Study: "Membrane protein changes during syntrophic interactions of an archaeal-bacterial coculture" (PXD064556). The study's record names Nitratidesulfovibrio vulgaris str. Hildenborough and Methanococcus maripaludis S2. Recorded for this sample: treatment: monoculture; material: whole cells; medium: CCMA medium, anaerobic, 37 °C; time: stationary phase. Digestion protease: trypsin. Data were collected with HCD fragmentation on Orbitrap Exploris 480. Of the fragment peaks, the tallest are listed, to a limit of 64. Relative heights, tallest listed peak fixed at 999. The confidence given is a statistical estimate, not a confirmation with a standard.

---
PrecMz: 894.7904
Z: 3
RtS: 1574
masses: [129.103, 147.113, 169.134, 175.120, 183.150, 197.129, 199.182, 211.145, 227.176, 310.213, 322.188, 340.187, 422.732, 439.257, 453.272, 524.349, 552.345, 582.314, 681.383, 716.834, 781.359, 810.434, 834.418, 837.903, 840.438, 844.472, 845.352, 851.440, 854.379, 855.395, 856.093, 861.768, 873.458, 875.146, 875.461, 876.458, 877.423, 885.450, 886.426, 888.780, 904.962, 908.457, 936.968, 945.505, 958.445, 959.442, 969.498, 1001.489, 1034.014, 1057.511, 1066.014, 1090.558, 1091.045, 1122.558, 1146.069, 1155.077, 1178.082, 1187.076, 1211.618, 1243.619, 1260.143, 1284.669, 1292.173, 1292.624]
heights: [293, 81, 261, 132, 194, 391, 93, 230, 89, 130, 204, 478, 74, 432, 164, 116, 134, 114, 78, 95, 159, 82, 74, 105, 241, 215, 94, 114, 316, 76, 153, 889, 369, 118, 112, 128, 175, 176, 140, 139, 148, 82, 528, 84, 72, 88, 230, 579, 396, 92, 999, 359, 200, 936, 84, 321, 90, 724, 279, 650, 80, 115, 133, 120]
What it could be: {"VPLEIEEGNNM(ox)RPELTPAVETTAR": 0.99}
Mods: oxidation on M11; Monoisotopic mass: 2681.3330 Da; Mass error: +6.1 ppm; Share of listed intensity explained: 71%; Backbone bonds with an ion: 12 of 23; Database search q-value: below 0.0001; Protein: Flagella accessory protein D (flaD, Q6LWN9); Protein positions: 181-204; Taxon: Methanococcus maripaludis; Stretches of unproven order: N10-L15, P17-A23
Assigned peaks: 169.134 [a(2)] | 175.120 [y(1)] | 183.150 [int. PL-CO] | 197.129 [b(2)] | 211.145 [int. PL] | 310.213 [b(3)] | 340.187 [int. PLE] | 422.732 [y(8)++] | 439.257 [b(4)] | 453.272 [int. PLEI] | 524.349 [a(5)] | 552.345 [b(5)] | 582.314 [int. PLEIE] | 681.383 [b(6)] | 810.434 [b(7)] | 851.440 [y(15)++] | 861.768 [y(23)+++] | 873.458 [p-CH4SO+++] | 876.458 [y(16)-CH4SO++] | 888.780 [p-H2O+++] | 908.457 [y(16)++] | 936.968 [y(17)++] | 945.505 [y(9)] | 1001.489 [y(18)++] | 1034.014 [y(19)-CH4SO++] | 1066.014 [y(19)++] | 1090.558 [y(20)-CH4SO++] | 1122.558 [y(20)++] | 1155.077 [y(21)-CH4SO++] | 1178.082 [y(21)-H2O++] | 1187.076 [y(21)++] | 1211.618 [y(22)-CH4SO++] | 1243.619 [y(22)++]